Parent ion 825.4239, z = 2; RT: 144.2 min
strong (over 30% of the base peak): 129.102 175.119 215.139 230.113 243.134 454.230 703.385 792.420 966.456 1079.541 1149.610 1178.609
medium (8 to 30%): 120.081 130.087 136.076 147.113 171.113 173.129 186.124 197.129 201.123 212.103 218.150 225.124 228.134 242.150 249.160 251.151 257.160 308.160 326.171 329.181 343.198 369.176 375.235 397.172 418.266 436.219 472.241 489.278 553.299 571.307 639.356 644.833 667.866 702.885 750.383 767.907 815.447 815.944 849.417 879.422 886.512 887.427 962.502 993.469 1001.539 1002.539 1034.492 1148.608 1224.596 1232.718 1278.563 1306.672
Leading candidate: ELTQVLSESNMSLAK
Probability correct: 99%
Next best: none in contention
Elemental formula: C69H120N18O26S
Monoisotopic mass: 1648.8342 Da
Matched intensity: 52%
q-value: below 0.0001
Fragment matches:
129.102,y1-18
130.087,y1-17
147.113,y1
201.123,y2-17
212.103,internal TQ-18
215.139,a2
218.150,y2
225.124,b2-18
228.134,internal QV
230.113,internal TQ
243.134,b2
326.171,b3-18
329.181,internal TQV
343.198,internal LTQ
418.266,y4
454.230,b4-18
472.241,b4
553.299,b5-18
571.307,b5
644.833,y12-18^2+
750.383,y7
879.422,y8
966.456,y9
1079.541,y10
1178.609,y11
1306.672,y12

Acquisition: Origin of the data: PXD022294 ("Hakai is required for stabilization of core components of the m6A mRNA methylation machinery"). The analysed material came from Drosophila melanogaster. Sample details: strain: S2R+; material: cells; genotype: control knockdown (lacZ dsRNA). The digesting enzyme was trypsin. Instrument: Q Exactive Plus, HCD.